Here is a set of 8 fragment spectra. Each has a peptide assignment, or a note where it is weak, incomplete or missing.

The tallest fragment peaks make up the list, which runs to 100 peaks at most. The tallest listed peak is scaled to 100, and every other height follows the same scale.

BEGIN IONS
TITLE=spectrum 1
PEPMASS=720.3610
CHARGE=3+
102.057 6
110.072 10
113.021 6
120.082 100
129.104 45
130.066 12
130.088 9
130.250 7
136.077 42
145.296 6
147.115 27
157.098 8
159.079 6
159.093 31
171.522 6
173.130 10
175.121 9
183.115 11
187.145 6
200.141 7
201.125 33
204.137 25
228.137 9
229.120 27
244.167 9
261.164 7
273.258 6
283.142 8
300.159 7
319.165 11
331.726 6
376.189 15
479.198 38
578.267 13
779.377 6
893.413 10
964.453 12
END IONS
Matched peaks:
* 147.115 = y1 +K
* 204.137 = y2 +G
* 319.165 = y3 +D
* 479.198 = y4 +C[Carbamidomethyl]
* 578.267 = y5 +V
* 893.413 = y8 +DSL
* 964.453 = y9 +A
* 229.120 = b2 +LD
* 376.189 = b3 +F
* 129.104 = y1-18
* 130.088 = y1-17
* 201.125 = a2
* 200.141 = internal NL-28
* 228.137 = internal NL
* 261.164 = internal FL
* 300.159 = internal LAD
* 102.057 = E immonium
* 120.082 = F immonium
* 136.077 = Y immonium
Peptide call: LDFLSYVENLADSLVC[Carbamidomethyl]DGK at M+1
Reliability: strong, 90%
Competing matches: LDFLSYVEN[Deamidated]LADSLVC[Carbamidomethyl]DGK (very weak, 10%)
Formula: C95H148N22O33S
Observed mass: 2158.061 Da (M+1 peak)

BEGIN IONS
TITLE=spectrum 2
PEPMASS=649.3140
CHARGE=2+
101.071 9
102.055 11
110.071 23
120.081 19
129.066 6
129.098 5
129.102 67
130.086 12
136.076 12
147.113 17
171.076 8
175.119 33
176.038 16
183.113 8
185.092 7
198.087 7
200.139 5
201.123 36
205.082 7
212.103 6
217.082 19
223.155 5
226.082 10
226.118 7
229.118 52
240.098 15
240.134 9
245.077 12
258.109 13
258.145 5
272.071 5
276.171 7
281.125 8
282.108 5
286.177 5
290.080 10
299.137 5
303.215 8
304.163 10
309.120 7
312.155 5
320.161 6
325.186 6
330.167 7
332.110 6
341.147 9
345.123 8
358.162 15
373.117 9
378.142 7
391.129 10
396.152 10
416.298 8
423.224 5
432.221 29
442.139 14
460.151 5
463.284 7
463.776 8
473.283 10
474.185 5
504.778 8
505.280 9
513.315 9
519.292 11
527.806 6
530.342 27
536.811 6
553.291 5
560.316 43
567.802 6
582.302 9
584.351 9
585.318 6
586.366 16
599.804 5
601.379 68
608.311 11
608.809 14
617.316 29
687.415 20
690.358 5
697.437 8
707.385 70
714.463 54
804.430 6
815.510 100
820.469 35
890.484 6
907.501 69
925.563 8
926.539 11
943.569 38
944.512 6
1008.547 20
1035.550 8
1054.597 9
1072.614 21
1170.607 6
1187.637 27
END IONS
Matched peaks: none made
Peptide call: no peptide assigned
Observed mass: 1296.613 Da

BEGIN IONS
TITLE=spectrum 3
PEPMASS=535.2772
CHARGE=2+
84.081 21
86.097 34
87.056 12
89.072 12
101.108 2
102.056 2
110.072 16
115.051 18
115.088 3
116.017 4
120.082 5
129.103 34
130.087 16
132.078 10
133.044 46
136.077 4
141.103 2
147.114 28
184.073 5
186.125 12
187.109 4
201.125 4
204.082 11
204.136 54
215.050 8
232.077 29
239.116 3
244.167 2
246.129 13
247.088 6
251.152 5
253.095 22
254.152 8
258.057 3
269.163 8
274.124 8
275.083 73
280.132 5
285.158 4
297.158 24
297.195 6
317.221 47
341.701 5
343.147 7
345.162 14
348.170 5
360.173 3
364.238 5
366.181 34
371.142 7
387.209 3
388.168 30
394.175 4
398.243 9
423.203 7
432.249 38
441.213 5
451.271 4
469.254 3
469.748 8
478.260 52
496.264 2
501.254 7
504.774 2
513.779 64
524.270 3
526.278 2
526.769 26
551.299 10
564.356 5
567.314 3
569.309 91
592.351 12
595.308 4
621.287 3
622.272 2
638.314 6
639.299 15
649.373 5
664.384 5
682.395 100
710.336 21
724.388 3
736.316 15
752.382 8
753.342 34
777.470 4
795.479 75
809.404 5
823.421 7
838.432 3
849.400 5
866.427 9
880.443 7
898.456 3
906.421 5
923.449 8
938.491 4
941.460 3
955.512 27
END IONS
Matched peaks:
* 147.114 = y1 +K
* 204.136 = y2 +G
* 317.221 = y3 +I
* 432.249 = y4 +D
* 569.309 = y5 +H
* 285.158 = y5^2
* 682.395 = y6 +L
* 341.701 = y6^2
* 795.479 = y7 +L
* 398.243 = y7^2
* 955.512 = y8 +C[Carbamidomethyl]
* 478.260 = y8^2
* 129.103 = y1-18
* 130.087 = y1-17
* 186.125 = y2-18
* 187.109 = y2-17
* 551.299 = y5-18
* 664.384 = y6-18
* 777.470 = y7-18
* 938.491 = y8-17
* 469.254 = y8-18^2
* 469.748 = y8-17^2
* 246.129 = internal C[Carbamidomethyl]L-28
* 251.152 = internal LH
* 253.095 = internal HD
* 274.124 = internal C[Carbamidomethyl]L
* 364.238 = internal LLH
* 366.181 = internal LHD
* 387.209 = internal C[Carbamidomethyl]LL
* 423.203 = internal HDIG
* 524.270 = internal C[Carbamidomethyl]LLH
* 84.081 = K-17 immonium
* 86.097 = L/I immonium
* 101.108 = K immonium
* 110.072 = H immonium
* 133.044 = C(cam) immonium
Peptide call: [Acetyl]-AC[Carbamidomethyl]LLHDIGK at M+1
Reliability: strong, 90%
Formula: C46H77N13O14S
Observed mass: 1068.540 Da (M+1 peak)

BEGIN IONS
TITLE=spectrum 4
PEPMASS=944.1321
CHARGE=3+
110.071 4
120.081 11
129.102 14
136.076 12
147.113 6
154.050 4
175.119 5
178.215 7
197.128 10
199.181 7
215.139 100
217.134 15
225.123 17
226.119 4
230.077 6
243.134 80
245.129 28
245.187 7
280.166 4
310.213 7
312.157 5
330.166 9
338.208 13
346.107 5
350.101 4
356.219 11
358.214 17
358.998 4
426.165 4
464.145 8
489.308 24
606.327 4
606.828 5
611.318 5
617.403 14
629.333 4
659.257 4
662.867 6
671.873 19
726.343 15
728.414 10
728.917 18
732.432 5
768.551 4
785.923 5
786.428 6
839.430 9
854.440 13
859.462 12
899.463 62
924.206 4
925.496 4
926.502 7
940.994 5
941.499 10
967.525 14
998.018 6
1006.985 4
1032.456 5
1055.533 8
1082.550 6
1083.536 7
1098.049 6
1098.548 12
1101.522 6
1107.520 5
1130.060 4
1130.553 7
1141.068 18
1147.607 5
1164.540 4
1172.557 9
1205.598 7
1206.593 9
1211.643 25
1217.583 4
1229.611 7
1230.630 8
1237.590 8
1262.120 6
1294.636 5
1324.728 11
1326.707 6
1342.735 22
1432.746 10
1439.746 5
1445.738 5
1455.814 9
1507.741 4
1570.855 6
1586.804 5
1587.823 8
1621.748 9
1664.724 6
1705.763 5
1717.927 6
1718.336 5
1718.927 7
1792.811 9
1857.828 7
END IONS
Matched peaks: none made
Peptide call: no confident match
Observed mass: 2829.374 Da

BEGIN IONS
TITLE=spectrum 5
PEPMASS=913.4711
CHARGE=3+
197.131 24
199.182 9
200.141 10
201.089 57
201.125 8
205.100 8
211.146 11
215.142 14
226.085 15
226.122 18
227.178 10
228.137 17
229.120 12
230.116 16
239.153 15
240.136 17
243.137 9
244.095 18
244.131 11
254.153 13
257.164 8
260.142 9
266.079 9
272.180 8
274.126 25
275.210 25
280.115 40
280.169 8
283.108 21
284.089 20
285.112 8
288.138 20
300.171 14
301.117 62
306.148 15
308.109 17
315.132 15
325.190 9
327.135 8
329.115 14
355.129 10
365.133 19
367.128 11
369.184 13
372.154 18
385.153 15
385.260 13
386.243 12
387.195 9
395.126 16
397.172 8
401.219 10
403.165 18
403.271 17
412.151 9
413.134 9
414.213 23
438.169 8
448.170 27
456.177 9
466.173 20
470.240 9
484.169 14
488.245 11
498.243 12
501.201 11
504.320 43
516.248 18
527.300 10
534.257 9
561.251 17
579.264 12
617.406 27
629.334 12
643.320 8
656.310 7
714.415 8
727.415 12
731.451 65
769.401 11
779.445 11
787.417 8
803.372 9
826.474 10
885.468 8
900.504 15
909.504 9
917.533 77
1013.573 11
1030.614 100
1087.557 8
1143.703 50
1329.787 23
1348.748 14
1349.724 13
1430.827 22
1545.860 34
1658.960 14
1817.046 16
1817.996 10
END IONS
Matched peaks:
* 275.210 = y2 +KK
* 403.271 = y3 +Q
* 504.320 = y4 +T
* 617.406 = y5 +L
* 731.451 = y6 +N
* 917.533 = y7 +W
* 1030.614 = y8 +L
* 1143.703 = y9 +I
* 1329.787 = y10 +W
* 1430.827 = y11 +T
* 1545.860 = y12 +D
* 1658.960 = y13 +I
* 201.089 = b2 +AE
* 315.132 = b3 +N
* 372.154 = b4 +G
* 501.201 = b5 +E
* 385.260 = y3-18
* 386.243 = y3-17
* 900.504 = y7-17
* 355.129 = b4-17
* 484.169 = b5-17
* 283.108 = internal ENG-18
* 288.138 = internal FGT-18
* 301.117 = internal ENG
* 306.148 = internal FGT
* 365.133 = internal C[Carbamidomethyl]FG
* 385.153 = internal ELC[Carbamidomethyl]-18
* 387.195 = internal GTID
* 401.219 = internal TWI
* 403.165 = internal ELC[Carbamidomethyl]
* 414.213 = internal LWN
* 516.248 = internal IDTW
* 527.300 = internal ILWN
Peptide call: AENGELC[Carbamidomethyl]FGTIDTWILWNLTQKK at M+1
Reliability: very strong, 99%
Formula: C124H189N31O37S
Observed mass: 2737.391 Da (M+1 peak)

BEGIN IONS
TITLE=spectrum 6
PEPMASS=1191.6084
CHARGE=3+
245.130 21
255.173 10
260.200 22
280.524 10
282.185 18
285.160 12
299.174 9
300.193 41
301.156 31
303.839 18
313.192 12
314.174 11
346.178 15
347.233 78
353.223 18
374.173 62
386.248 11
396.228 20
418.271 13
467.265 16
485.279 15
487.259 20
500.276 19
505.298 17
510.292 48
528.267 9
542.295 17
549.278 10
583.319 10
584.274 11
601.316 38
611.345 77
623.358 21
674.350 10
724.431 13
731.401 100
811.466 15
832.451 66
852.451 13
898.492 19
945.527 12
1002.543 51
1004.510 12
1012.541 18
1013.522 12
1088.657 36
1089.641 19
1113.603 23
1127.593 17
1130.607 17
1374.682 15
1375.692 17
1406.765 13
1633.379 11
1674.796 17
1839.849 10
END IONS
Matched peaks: none made
Peptide call: unidentified
Observed mass: 3571.803 Da

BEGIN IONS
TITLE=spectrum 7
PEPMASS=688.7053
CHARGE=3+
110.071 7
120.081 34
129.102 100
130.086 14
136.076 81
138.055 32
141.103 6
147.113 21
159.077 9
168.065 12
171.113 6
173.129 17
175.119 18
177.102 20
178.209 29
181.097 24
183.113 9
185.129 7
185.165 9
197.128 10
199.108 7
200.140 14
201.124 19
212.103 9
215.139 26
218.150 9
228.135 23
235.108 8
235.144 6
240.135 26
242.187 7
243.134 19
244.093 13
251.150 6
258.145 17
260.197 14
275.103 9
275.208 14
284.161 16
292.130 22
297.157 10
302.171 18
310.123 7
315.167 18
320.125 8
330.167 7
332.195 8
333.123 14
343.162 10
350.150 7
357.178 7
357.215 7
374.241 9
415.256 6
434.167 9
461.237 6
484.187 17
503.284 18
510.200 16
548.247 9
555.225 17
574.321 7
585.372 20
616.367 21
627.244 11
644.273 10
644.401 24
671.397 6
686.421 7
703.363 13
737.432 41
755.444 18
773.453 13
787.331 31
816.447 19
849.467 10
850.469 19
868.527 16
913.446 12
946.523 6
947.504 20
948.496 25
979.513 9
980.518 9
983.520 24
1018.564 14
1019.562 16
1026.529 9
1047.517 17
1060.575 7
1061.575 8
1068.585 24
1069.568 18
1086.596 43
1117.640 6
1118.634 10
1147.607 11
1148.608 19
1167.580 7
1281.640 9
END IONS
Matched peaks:
* 147.113 = y1 +K
* 260.197 = y2 +L
* 503.284 = y4 +NE
* 616.367 = y5 +I
* 171.113 = b1 +[Acetyl]-K
* 228.135 = b2 +G
* 129.102 = y1-18
* 130.086 = y1-17
* 242.187 = y2-18
* 200.140 = a2
* 357.178 = internal INE
* 120.081 = F immonium
* 136.076 = Y immonium
Peptide call: [Acetyl]-KGNFTILKFY[Phospho]IINELK at M+1
Reliability: strong, 90%
Formula: C96H152N21O27P
Observed mass: 2063.094 Da (M+1 peak)

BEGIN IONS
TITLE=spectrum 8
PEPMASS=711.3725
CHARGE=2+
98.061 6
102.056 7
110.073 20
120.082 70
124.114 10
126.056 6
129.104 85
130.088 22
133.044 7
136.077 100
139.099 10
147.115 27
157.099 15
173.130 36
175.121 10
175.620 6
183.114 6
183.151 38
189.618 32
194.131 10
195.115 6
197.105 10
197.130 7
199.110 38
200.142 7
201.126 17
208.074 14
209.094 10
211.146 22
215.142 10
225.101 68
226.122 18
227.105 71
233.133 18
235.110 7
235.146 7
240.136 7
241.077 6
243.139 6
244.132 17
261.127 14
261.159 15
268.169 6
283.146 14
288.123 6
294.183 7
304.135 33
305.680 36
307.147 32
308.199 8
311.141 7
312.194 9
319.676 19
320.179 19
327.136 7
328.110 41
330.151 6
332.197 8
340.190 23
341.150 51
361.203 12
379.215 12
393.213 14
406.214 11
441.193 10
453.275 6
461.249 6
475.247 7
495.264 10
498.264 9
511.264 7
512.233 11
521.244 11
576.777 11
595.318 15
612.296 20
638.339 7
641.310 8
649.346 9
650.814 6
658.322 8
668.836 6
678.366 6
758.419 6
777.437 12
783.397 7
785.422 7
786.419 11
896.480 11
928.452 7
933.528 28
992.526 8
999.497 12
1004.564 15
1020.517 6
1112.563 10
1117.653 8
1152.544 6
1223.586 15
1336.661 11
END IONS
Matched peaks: none made
Peptide call: no reliable match
Observed mass: 1420.730 Da

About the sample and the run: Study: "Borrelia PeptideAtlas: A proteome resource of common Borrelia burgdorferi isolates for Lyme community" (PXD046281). Taxonomy: Borreliella burgdorferi.